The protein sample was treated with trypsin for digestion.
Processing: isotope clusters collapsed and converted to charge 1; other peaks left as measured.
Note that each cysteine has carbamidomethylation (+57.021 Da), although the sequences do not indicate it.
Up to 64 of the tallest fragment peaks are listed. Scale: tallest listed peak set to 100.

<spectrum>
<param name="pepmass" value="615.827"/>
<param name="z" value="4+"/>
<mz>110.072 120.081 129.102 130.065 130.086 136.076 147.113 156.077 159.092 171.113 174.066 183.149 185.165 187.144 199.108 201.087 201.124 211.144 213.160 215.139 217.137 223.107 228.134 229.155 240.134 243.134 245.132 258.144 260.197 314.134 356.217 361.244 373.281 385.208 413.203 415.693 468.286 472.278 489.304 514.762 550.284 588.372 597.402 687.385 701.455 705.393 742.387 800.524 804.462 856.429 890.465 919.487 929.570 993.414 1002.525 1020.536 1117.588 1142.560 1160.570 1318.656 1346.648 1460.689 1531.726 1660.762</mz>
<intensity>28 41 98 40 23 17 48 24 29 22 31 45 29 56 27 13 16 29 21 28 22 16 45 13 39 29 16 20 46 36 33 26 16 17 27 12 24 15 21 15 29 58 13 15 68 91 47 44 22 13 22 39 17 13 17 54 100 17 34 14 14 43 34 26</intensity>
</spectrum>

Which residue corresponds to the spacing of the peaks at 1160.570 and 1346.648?
The spacing of 186.078 matches tryptophan (W), whose residue mass is 186.079.

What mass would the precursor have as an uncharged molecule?
It is 2459.279 Da, since (m/z − 1.00728) × 4 gives that value.

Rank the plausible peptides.
* KEPLPQGHGESWNAEVLVQTLK (prob. 0.99)

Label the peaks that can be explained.
Imm-H	110.07
y1-H2O	129.10
y1-NH3	130.09
y1	147.11
Imm-W	159.09
b2-H2O	240.13
b2	258.14
y2	260.20
y3	361.24
b4	468.29
y4-NH3	472.28
y4	489.30
y5	588.37
y6	701.46
y7	800.52
y8	929.57
b11-H2O	1142.56
b11	1160.57
a12	1318.66
b12	1346.65
b13	1460.69
b14	1531.73
b15	1660.76

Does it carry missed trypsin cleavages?
1, on the C-terminal side of K1.